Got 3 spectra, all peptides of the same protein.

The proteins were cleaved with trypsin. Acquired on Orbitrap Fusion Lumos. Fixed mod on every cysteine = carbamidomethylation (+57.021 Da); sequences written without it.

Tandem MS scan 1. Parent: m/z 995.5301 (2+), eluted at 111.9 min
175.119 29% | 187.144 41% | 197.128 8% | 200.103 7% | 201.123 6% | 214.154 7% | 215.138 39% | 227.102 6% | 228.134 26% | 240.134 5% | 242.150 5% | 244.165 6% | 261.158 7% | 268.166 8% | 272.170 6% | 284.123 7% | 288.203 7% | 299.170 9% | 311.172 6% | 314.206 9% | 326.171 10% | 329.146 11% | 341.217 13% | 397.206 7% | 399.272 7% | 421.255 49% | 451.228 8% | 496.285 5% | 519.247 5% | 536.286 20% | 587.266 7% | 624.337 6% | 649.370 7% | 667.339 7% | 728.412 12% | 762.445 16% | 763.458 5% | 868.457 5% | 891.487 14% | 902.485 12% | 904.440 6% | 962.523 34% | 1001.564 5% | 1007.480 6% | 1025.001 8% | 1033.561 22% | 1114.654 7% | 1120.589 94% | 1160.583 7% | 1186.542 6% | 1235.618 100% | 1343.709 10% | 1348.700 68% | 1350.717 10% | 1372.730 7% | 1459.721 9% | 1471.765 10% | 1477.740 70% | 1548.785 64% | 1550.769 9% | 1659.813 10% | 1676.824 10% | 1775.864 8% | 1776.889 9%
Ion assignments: 175.119 [y1 +R], 421.255 [y3 +FV], 536.286 [y4 +D], 649.370 [y5 +I], 762.445 [y6 +L], 891.487 [y7 +E], 962.523 [y8 +A], 1033.561 [y9 +A], 1120.589 [y10 +S], 1235.618 [y11 +D], 1348.700 [y12 +I], 1477.740 [y13 +E], 1548.785 [y14 +A], 1676.824 [y15 +Q], 215.138 [b2 +TI], 314.206 [b3 +V], 519.247 [y4-NH3], 1459.721 [y13-H2O], 1659.813 [y15-NH3], 197.128 [b2-H2O], 624.337 [b6-H2O], 187.144 [a2], 200.103 [internal QA], 228.134 [internal VQ], 299.170 [internal VQA], 329.146 [internal QAE], 341.217 [internal IVQ]
Best hit: TIVQAEIDSAAELIDFVR (confidence 99%)

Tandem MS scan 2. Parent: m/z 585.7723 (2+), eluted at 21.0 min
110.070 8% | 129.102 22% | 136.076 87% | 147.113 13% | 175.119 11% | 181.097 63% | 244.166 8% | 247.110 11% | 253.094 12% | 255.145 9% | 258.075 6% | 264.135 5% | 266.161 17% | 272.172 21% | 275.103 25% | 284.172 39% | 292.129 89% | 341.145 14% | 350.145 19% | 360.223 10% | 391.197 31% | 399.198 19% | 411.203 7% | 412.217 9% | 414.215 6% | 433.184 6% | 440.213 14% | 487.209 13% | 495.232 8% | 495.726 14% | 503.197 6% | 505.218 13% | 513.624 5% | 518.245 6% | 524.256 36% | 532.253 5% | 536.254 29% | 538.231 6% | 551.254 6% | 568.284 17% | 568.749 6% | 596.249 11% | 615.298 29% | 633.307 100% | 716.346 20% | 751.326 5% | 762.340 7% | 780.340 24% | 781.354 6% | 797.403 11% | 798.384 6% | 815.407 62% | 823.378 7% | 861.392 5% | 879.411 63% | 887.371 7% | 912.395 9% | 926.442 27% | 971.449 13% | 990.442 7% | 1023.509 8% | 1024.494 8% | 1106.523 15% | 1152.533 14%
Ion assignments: 147.113 [y1 +K], 284.172 [y2 +H], 399.198 [y3 +D], 536.254 [y4 +H], 633.307 [y5 +P], 780.340 [y6 +M(+15.99)], 879.411 [y7 +V], 440.213 [y7++], 292.129 [b2 +YQ], 391.197 [b3 +V], 538.231 [b4 +M(+15.99)], 887.371 [b7 +PHD], 129.102 [y1-H2O], 266.161 [y2-H2O], 518.245 [y4-H2O], 615.298 [y5-H2O], 716.346 [y6-CH4SO], 762.340 [y6-H2O], 861.392 [y7-H2O], 990.442 [y8-NH3], 495.232 [y8-H2O++], 495.726 [y8-NH3++], 275.103 [b2-NH3], 264.135 [a2], 247.110 [internal VM(+15.99)], 253.094 [internal HD], 350.145 [internal PHD], 110.070 [immonium H], 136.076 [immonium Y]
Best hit: YQVM(+15.99)PHDHK (confidence 99%)

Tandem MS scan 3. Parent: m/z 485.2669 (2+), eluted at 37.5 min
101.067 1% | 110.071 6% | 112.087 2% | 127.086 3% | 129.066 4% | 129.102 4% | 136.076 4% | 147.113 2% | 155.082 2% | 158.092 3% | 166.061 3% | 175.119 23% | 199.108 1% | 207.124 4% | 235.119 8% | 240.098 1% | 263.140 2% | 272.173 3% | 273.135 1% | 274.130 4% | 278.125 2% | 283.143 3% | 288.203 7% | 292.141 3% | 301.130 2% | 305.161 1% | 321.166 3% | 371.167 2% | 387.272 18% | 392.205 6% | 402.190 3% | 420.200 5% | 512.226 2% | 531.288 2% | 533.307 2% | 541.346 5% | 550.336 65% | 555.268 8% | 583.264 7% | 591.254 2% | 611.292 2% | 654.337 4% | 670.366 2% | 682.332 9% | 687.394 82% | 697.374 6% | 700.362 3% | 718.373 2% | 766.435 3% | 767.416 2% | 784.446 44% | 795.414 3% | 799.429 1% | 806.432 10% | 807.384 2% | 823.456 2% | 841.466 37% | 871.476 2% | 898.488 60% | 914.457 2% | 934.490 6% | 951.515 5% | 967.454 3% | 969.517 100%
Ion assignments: 175.119 [y1 +R], 288.203 [y2 +L], 387.272 [y3 +V], 550.336 [y4 +Y], 687.394 [y5 +H], 784.446 [y6 +P], 841.466 [y7 +G], 898.488 [y8 +G], 129.066 [b2 +AG], 283.143 [b4 +GP], 420.200 [b5 +H], 583.264 [b6 +Y], 682.332 [b7 +V], 795.414 [b8 +L], 533.307 [y4-NH3], 670.366 [y5-NH3], 767.416 [y6-NH3], 402.190 [b5-H2O], 158.092 [a3], 392.205 [a5], 555.268 [a6], 654.337 [a7], 127.086 [internal GP-CO], 155.082 [internal GP], 207.124 [internal PH-CO], 235.119 [internal PH], 263.140 [internal YV], 273.135 [internal HY-CO], 292.141 [internal GPH], 301.130 [internal HY], 110.071 [immonium H], 112.087 [immonium R-NH3], 136.076 [immonium Y]
Best hit: AGGPHYVLR (confidence 99%)

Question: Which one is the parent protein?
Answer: Multifunctional fusion protein (g.33760, A0A1B6GJ23, Cuerna arida).

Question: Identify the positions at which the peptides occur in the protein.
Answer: YQVMPHDHK (85-93), TIVQAEIDSAAELIDFVR (159-176), AGGPHYVLR (538-546).

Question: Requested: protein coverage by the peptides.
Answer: Of 569 residues, they cover 36 (6%).